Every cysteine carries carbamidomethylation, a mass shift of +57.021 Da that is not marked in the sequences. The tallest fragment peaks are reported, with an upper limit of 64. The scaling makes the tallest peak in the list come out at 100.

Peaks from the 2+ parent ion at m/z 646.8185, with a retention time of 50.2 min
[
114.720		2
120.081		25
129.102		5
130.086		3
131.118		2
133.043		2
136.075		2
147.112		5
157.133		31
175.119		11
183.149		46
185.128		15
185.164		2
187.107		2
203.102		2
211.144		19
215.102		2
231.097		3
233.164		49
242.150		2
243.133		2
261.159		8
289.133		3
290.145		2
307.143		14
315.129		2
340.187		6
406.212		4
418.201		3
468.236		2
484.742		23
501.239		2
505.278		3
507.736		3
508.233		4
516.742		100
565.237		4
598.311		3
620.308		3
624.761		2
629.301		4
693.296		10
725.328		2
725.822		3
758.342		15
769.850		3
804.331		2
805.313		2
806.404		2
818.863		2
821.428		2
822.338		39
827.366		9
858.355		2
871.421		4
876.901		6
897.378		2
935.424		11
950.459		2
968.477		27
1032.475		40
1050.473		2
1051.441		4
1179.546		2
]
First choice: FIPIEQM(+15.99)QDR
Reliability: very high
Modifications: oxidation on M7; Chemical formula: C56H89N15O18S; Monoisotopic mass: 1291.6231 Da; Intensity explained: 75%; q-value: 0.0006; Residues whose order the peaks leave open: F1-I2
Marked peaks:
175.119: y1
290.145: y2
418.201: y3
565.237: y4
693.296: y5
822.338: y6
935.424: y7
1032.475: y8
516.742: y8^2
261.159: b2
501.239: y4-CH4SO
629.301: y5-CH4SO
758.342: y6-CH4SO
804.331: y6-H2O
805.313: y6-NH3
871.421: y7-CH4SO
968.477: y8-CH4SO
484.742: y8-CH4SO^2
507.736: y8-H2O^2
508.233: y8-NH3^2
233.164: a2
183.149: int(IP-CO)
211.144: int(IP)
243.133: int(IE)
340.187: int(PIE)
120.081: imm F

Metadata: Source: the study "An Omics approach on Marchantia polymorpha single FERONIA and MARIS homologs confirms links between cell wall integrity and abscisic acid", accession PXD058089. The sample derives from Marchantia polymorpha. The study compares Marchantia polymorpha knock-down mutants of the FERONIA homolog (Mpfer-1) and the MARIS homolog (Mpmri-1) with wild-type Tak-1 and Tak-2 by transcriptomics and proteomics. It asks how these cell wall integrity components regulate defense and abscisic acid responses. Sample details: run type: fraction series; material: thallus with rhizoids; pooled conditions: Tak-1, Tak-2, Mpfer-1, Mpmri-1; extract: strong cation exchange fractionation; fraction: SCX fraction 5. Digestion enzyme: trypsin. Mass spectrometer Q Exactive Plus, fragmentation HCD.